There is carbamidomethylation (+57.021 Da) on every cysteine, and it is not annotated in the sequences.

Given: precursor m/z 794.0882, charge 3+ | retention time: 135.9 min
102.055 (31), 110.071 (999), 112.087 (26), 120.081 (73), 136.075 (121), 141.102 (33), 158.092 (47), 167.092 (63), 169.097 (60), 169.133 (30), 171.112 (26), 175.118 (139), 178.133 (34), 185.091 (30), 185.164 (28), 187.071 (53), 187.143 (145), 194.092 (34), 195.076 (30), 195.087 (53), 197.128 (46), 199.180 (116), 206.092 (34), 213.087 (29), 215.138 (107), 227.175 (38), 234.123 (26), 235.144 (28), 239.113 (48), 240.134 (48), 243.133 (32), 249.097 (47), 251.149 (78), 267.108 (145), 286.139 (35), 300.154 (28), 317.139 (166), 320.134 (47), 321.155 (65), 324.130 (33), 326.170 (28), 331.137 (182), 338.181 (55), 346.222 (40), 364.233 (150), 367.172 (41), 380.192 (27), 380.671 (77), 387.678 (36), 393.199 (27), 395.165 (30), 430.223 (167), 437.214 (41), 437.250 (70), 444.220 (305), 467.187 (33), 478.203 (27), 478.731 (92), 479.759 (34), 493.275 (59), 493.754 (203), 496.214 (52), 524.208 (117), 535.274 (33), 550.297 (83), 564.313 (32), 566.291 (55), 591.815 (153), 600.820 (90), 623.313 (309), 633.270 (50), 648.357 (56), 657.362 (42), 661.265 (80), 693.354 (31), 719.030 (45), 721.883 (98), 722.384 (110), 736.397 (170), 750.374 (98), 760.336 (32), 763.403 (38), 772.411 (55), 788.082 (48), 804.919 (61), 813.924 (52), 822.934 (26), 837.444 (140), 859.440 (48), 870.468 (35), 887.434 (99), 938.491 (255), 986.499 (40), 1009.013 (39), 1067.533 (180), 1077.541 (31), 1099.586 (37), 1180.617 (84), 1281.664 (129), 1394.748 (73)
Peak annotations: y1 +R (175.12) | y2 +Y (338.18) | y3 +V (437.25) | y4 +E (566.29) | y5 +G (623.31) | y6 +I (736.40) | y7 +T (837.44) | y8 +T (938.49) | y9 +E (1067.53) | y10 +L (1180.62) | y11 +T (1281.66) | y12 +I (1394.75) | y18++ (1009.01) | y19++ +H (1077.54) | b2 +IL (227.18) | b3 +H (364.23) | b4 +E (493.28) | b5 +A (564.31) | b6 +E (693.35) | b7 +G (750.37) | b8 +H (887.43) | b8++ (444.22) | b9 +V (986.50) | b9++ (493.75) | b10 +I (1099.59) | b10++ (550.30) | b11++ +T (600.82) | b12++ +L (657.36) | b13++ +E (721.88) | b14++ +T (772.41) | b15++ +T (822.93) | y1-NH3 (158.09) | y2-NH3 (321.16) | b3-H2O (346.22) | b11-H2O++ (591.82) | b12-H2O++ (648.36) | b14-H2O++ (763.40) | b15-H2O++ (813.92) | b16-H2O++ (870.47) | a2 (199.18) | a7 (722.38) | a8 (859.44) | precursor-H2O+++ (788.08) | GH-CO internal (167.09) | IG internal (171.11) | EG internal (187.07) | IT-CO internal (187.14) | GH internal (195.09) | IT-H2O internal (197.13) | IT internal (215.14) | HE-CO internal (239.11) | LE internal (243.13) | HE-H2O internal (249.10) | LH internal (251.15) | HE internal (267.11) | GEV internal (286.14) | IGE internal (300.15) | EGH internal (324.13) | LHE internal (380.19) | AEGH internal (395.17) | HEAE internal (467.19) | imm. E (102.06) | imm. H (110.07) | imm. R-NH3 (112.09) | imm. Y (136.08)
Suggested sequence: ILHEAEGHVITLETTIGEVYR (prob. 0.99)
Formula: C106H170N28O34 | Calculated monoisotopic mass: 2379.2434 Da | Precursor mass error: -0.3 ppm | Intensity explained: 76% | Measured neutral mass: 2379.243 Da | Order not shown by the fragments: none

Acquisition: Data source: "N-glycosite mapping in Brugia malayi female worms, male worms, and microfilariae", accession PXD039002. This sample is of Brugia malayi origin. The sample: material: microfilariae; time: microfilariae; treatment: PNGase F deglycosylation in 18O water; extract: total tryptic peptides (no enrichment). Digestion protease: trypsin. The mass spectrometer used was Q Exactive, with HCD as the fragmentation method.